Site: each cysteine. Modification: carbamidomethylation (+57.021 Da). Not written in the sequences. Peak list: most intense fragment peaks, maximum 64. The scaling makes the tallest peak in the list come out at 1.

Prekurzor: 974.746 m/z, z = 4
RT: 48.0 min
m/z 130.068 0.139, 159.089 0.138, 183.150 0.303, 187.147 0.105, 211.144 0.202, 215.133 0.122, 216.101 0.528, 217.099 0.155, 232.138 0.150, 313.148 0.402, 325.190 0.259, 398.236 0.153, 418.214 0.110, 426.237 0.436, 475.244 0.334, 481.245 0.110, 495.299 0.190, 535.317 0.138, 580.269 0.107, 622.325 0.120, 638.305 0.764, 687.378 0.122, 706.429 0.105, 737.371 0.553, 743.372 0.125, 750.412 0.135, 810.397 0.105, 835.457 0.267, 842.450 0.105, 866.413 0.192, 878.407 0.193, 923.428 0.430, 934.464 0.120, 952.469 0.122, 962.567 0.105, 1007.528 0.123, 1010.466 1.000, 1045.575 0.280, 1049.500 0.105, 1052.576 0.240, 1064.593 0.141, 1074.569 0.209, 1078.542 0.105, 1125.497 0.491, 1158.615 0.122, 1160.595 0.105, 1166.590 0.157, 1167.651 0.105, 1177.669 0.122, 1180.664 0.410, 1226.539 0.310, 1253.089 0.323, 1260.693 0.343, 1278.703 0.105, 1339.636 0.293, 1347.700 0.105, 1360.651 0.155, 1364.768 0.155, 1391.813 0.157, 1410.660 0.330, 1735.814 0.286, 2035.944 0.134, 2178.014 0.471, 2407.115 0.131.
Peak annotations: {"159.089": "immonium W", "183.150": "int PI-28", "211.144": "int PI", "216.101": "b2", "232.138": "y2", "313.148": "b3", "398.236": "a4", "418.214": "y3", "426.237": "b4", "475.244": "y4", "638.305": "y5", "737.371": "y6", "750.412": "b7", "866.413": "y7", "923.428": "y8", "1010.466": "y9", "1064.593": "b11", "1125.497": "y10", "1177.669": "b12", "1226.539": "y11", "1253.089": "y24^2+", "1260.693": "b13-18", "1278.703": "b13", "1339.636": "y12", "1391.813": "b14", "1410.660": "y13", "1735.814": "y16", "2035.944": "y19", "2178.014": "y21"}
Peptide candidates:
#1 SQPIPVQGLSGLTLVDIAAGGWHSTALTDSGEVYGWGR - 99%
Modifications: none | Elemental formula: C174H267N47O55 | Monoisotopic mass: 3894.9541 Da | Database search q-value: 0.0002 | Protein: Ultraviolet-B receptor UVR8 (E5676_scaffold169G001790, A0A5D3BMS2)

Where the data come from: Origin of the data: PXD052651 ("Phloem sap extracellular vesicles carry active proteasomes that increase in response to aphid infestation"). Taxonomy: Cucumis melo var. momordica. Experimental condition: material: phloem sap extracellular vesicles. The peptides result from digestion with trypsin. Data acquired on TripleTOF 5600.